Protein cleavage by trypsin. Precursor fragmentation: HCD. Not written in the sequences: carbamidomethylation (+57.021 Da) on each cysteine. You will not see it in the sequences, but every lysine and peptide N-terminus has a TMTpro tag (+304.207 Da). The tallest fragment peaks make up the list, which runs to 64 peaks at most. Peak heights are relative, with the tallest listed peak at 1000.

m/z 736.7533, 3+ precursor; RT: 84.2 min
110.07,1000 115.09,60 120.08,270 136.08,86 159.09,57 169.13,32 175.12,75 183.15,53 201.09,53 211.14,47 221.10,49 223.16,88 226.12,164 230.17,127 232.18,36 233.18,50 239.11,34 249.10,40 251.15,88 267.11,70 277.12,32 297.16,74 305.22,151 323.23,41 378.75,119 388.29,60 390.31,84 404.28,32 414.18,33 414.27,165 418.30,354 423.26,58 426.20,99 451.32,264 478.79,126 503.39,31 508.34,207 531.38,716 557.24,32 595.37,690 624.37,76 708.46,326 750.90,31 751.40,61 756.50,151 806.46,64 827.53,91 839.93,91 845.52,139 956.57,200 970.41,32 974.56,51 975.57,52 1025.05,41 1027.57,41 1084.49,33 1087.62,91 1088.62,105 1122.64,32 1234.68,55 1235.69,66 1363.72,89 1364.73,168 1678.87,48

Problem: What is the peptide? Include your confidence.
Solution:
1) LLPQAEMFEHLSGK [99%]

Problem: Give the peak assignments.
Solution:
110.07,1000 [imm. H] 115.09,60 [unknown] 120.08,270 [imm. F] 136.08,86 [unknown] 159.09,57 [unknown] 169.13,32 [unknown] 175.12,75 [unknown] 183.15,53 [int(LP-CO)] 201.09,53 [int(AE)] 211.14,47 [int(LP)] 221.10,49 [unknown] 223.16,88 [int(HL-CO)] 226.12,164 [int(PQ)] 230.17,127 [unknown] 232.18,36 [unknown] 233.18,50 [unknown] 239.11,34 [int(EH-CO)] 249.10,40 [int(EH-H2O)] 251.15,88 [int(HL)] 267.11,70 [int(EH)] 277.12,32 [int(FE)] 297.16,74 [int(PQA)] 305.22,151 [tag ion] 323.23,41 [unknown] 378.75,119 [unknown] 388.29,60 [unknown] 390.31,84 [a(1)] 404.28,32 [unknown] 414.18,33 [int(FEH)] 414.27,165 [unknown] 418.30,354 [b(1)] 423.26,58 [y(5) 2+] 426.20,99 [int(PQAE)] 451.32,264 [y(1)] 478.79,126 [unknown] 503.39,31 [a(2)] 508.34,207 [y(2)] 531.38,716 [b(2)] 557.24,32 [int(PQAEM)] 595.37,690 [y(3)] 624.37,76 [unknown] 708.46,326 [y(4)] 750.90,31 [b(10) 2+] 751.40,61 [unknown] 756.50,151 [b(4)] 806.46,64 [unknown] 827.53,91 [b(5)] 839.93,91 [unknown] 845.52,139 [y(5)] 956.57,200 [b(6)] 970.41,32 [unknown] 974.56,51 [y(6)] 975.57,52 [y(6) 13C] 1025.05,41 [unknown] 1027.57,41 [unknown] 1084.49,33 [unknown] 1087.62,91 [b(7)] 1088.62,105 [b(7) 13C] 1122.64,32 [unknown] 1234.68,55 [b(8)] 1235.69,66 [b(8) 13C] 1363.72,89 [b(9)] 1364.73,168 [unknown] 1678.87,48 [unknown]

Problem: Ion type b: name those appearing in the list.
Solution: b1, b2, b4, b5, b6, b7, b8, b9 and b10.

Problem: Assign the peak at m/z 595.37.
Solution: m/z 595.37: y(3), the last 3 residues (SGK), charge 1+.

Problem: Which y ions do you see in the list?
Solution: y1, y2, y3, y4, y5 and y6.

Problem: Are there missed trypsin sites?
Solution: None were missed.